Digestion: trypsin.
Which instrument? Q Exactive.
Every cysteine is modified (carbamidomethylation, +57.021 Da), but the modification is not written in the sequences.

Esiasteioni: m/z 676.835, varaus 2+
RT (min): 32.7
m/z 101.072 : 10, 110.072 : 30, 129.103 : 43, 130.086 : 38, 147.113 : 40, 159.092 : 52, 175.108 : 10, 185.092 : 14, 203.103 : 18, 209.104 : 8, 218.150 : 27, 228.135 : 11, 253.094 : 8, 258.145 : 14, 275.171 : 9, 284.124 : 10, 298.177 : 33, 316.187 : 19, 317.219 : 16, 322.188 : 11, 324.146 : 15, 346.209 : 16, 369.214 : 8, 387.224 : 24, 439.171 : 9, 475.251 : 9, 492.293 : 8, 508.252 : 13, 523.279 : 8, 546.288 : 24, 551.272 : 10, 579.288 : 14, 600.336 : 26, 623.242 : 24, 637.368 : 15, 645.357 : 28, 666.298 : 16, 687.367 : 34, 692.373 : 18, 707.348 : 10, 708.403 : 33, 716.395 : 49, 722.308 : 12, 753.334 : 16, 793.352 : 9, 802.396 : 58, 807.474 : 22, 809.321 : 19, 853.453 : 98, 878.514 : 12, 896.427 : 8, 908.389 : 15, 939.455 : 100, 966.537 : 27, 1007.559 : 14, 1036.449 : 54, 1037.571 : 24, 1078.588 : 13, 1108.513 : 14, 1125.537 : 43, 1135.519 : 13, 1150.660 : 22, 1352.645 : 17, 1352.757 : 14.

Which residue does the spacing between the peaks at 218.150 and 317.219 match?
A difference of 99.069 is observed; it matches valine (V), residue mass 99.068.

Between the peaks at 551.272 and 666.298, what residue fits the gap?
The gap equals 115.026 and corresponds to aspartate (D), which has a residue mass of 115.027.

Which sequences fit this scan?
GAVWHDSPADVAK (firm, 99%)

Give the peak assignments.
101.072 -> a2; 110.072 -> immonium H; 129.103 -> y1-H2O; 130.086 -> y1-NH3; 147.113 -> y1; 159.092 -> immonium W; 185.092 -> int(SP); 218.150 -> y2; 228.135 -> b3; 253.094 -> int(HD); 284.124 -> int(PAD); 317.219 -> y3; 324.146 -> int(WH); 439.171 -> int(WHD); 523.279 -> a5; 551.272 -> b5; 600.336 -> y6; 666.298 -> b6; 687.367 -> y7; 753.334 -> b7; 802.396 -> y8; 939.455 -> y9; 1036.449 -> b10; 1108.513 -> y10-NH3; 1125.537 -> y10; 1135.519 -> b11
Looks chimeric with: TTLALHAVAEAQK/2 at m/z 676.88, with 203.103 -> b2; 275.171 -> y2; 316.187 -> b3; 346.209 -> y3; 387.224 -> b4; 475.251 -> y4; 546.288 -> y5; 637.368 -> b6; 645.357 -> y6; 708.403 -> b7; 716.395 -> y7; 807.474 -> b8; 853.453 -> y8; 878.514 -> b9; 966.537 -> y9; 1007.559 -> b10; 1037.571 -> y10; 1078.588 -> b11; 1150.660 -> y11